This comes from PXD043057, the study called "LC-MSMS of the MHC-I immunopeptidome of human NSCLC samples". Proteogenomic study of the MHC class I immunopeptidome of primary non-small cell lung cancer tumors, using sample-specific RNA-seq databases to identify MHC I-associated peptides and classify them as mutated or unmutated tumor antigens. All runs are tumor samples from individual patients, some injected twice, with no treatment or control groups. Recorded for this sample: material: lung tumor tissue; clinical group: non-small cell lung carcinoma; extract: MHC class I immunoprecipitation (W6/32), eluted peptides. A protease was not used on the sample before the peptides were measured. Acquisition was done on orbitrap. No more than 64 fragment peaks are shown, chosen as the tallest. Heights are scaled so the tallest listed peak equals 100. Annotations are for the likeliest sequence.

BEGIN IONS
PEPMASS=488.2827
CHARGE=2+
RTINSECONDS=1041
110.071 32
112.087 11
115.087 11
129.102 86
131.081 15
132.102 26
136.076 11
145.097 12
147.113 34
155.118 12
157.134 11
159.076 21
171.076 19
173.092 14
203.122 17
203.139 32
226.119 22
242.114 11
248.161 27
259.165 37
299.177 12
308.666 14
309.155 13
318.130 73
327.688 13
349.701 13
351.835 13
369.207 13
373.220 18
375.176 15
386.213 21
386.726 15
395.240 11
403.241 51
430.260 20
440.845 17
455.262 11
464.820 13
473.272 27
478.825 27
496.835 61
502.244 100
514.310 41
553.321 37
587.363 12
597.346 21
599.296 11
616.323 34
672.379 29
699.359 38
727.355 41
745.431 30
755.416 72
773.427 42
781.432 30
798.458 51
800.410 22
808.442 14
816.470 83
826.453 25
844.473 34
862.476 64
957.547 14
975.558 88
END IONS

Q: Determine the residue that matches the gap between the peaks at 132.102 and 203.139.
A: The separation is 71.037, consistent with alanine (A) at residue mass 71.037.

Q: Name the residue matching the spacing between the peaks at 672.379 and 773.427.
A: Difference 101.048, in line with threonine (T) (residue mass 101.048).

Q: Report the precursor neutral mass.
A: 974.551 Da, i.e. (m/z − 1.00728) × 2.

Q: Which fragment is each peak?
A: 132.102 y1+, 203.139 y2+, 386.213 b3+, 514.310 b4+, 672.379 b6+, 773.427 b7+, 597.346 b5-H2O+, 299.177 b5-H2O++, 327.688 b6-H2O++, 755.416 b7-H2O+, 826.453 b8-H2O+, 745.431 a7+, 975.558 p+, 112.087 immonium R-NH3

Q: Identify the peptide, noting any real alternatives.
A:
1) RQTKTGTAL - very strong
Looks chimeric with: VMRDPQTK/2 at m/z 487.76, with 147.113 y1+, 248.161 y2+, 473.272 y4+, 502.244 b4+, 599.296 b5+, 727.355 b6+